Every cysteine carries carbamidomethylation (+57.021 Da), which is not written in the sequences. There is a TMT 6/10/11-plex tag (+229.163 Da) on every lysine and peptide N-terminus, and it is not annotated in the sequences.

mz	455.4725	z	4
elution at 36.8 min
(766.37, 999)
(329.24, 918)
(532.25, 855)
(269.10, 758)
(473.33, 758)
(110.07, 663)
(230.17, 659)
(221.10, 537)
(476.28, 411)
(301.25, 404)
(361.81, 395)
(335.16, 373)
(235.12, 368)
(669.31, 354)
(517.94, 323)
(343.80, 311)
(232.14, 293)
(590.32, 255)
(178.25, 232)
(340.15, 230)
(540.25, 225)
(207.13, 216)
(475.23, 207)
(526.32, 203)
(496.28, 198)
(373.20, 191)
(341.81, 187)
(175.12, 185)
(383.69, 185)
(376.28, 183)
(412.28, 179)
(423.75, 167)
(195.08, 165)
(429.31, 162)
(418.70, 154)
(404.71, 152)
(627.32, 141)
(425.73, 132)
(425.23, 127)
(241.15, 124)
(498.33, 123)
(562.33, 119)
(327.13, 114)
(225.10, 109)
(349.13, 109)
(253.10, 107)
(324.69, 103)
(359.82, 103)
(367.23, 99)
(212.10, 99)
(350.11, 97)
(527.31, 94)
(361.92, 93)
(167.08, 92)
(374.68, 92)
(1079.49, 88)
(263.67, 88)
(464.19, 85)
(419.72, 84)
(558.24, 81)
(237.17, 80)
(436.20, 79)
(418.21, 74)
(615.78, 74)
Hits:
1) VM[Oxidation]NPNDHPHGGGEGR (confident)
Modified residues: oxidation on M2
Chemical formula: C71[13C]4H116N25[15N]O25S
Monoisotopic mass: 1817.8430 Da
Mass error: +9.8 ppm
Share of listed intensity explained: 56%
Cleavages seen: 11 of 14
Protein match: Large ribosomal subunit protein uL2 (rplB, B8G1W9)
Residues: 224-238
Stretches of unproven order: P4-N5, D6-H7, G12-E13
Identified fragments: 110.07: imm H | 175.12: y1 | 207.13: internal HP-28 | 212.10: internal NP | 225.10: internal DH-28 | 230.17: tag ion | 232.14: y2 | 235.12: internal HP | 253.10: internal DH | 301.25: a1 | 327.13: internal PND | 329.24: b1 | 335.16: y7^2 | 340.15: y10^3 | 374.68: y8-18^2 | 383.69: y8^2 | 412.28: b2-64 | 418.21: y4 | 464.19: internal PNDH | 475.23: y5 | 476.28: b2 | 526.32: b3-64 | 532.25: y6 | 558.24: y11-17^2 | 562.33: a3 | 590.32: b3 | 669.31: y7 | 766.37: y8

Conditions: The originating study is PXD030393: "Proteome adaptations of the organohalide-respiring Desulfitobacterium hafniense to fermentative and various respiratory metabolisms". Source organism: Desulfitobacterium hafniense DCB-2. Conditions of this sample: strain: DCB-2; material: cells; extract: OFF-Gel peptide fraction; fraction: 07. The digest was prepared with trypsin. Which instrument and fragmentation? Orbitrap Fusion Lumos and HCD.